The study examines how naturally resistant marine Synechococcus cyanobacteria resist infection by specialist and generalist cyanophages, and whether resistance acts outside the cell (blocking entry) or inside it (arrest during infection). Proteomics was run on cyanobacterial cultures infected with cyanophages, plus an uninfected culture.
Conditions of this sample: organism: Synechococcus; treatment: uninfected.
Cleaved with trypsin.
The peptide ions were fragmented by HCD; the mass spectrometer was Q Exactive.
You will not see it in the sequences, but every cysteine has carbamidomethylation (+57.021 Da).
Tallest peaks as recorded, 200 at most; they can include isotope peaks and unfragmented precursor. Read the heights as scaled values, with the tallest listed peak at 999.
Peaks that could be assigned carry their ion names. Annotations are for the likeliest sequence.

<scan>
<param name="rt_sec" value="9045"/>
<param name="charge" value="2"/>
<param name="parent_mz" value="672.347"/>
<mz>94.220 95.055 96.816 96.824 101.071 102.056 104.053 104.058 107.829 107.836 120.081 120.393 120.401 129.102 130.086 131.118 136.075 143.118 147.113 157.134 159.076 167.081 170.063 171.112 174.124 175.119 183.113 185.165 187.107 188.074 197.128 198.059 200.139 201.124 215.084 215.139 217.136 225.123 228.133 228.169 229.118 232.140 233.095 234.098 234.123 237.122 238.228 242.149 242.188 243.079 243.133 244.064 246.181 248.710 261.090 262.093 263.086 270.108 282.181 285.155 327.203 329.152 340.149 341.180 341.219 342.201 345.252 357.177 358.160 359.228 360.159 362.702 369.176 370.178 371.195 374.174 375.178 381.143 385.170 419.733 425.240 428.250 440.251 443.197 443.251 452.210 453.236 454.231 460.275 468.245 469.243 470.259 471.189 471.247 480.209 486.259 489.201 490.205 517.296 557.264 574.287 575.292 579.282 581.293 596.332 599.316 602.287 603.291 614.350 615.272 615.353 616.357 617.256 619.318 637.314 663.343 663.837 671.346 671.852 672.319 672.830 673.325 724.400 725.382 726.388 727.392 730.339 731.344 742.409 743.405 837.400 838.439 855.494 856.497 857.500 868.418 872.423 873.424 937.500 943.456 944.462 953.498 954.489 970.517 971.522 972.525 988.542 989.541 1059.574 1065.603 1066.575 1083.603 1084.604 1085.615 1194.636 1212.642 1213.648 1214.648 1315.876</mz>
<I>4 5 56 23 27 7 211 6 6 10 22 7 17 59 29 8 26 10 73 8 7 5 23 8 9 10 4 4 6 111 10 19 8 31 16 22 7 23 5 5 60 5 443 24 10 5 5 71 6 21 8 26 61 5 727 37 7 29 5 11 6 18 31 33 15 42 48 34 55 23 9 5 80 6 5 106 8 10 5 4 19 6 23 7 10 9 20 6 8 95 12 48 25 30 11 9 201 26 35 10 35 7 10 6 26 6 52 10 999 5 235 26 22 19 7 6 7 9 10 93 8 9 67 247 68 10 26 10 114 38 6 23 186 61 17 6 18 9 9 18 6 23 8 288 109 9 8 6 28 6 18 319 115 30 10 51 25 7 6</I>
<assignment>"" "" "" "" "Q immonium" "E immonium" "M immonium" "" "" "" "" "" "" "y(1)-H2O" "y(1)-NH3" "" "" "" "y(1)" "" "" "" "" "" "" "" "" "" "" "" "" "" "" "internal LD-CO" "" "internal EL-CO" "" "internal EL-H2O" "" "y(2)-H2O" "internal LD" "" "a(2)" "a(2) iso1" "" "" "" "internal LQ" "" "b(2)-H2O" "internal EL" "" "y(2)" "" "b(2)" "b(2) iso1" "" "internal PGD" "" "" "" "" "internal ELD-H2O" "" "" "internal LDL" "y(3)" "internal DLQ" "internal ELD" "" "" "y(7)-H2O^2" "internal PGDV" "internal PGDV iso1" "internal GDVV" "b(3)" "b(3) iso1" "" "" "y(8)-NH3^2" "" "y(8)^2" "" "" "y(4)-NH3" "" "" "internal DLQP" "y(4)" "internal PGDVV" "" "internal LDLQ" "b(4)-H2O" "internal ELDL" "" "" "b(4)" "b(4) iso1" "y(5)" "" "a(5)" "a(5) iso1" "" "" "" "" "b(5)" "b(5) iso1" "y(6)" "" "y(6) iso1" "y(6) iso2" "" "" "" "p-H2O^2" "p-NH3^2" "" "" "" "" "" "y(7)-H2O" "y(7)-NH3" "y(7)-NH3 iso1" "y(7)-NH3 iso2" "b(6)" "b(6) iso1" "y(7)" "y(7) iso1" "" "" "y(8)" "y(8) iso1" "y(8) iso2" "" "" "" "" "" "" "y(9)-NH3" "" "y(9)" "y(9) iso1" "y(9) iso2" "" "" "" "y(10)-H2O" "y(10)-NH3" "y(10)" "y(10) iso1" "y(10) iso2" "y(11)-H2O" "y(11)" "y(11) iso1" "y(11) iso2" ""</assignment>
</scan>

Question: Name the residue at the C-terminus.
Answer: It is lysine (K).

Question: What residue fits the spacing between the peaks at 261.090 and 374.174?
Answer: The interval measures 113.084 and matches leucine or isoleucine (L/I), residue mass 113.084.

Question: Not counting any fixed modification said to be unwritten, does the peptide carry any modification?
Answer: No, there is none to report.

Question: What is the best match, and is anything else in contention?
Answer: MELDLQPGDVVK
Confidence: near certain
Also possible: none